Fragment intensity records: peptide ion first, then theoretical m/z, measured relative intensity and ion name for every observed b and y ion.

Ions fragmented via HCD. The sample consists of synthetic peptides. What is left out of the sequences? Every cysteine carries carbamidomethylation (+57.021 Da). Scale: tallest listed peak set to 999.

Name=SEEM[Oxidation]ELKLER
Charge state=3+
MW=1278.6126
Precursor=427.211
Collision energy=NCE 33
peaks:
175.119; 454 y1
209.126; 10 y3(2+)
217.082; 394 b2
273.174; 101 y4(2+)
304.162; 323 y2
329.716; 212 y5(2+)
346.124; 30 b3
394.237; 71 y6(2+)
417.246; 999 y3
467.755; 313 y7(2+)
493.160; 20 b4
532.276; 303 y8(2+)
545.341; 908 y4
596.798; 81 y9(2+)
658.425; 504 y5
787.467; 474 y6
934.503; 30 y7
END

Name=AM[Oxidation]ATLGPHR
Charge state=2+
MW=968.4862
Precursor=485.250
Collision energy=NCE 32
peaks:
175.119; 220 y1
219.080; 340 b2
290.117; 90 b3
312.178; 20 y2
340.696; 40 y6(2+)
376.214; 50 y7(2+)
391.165; 40 b4
409.231; 140 y3
449.732; 60 y8(2+)
466.252; 519 y4
579.336; 320 y5
680.384; 380 y6
751.421; 999 y7
END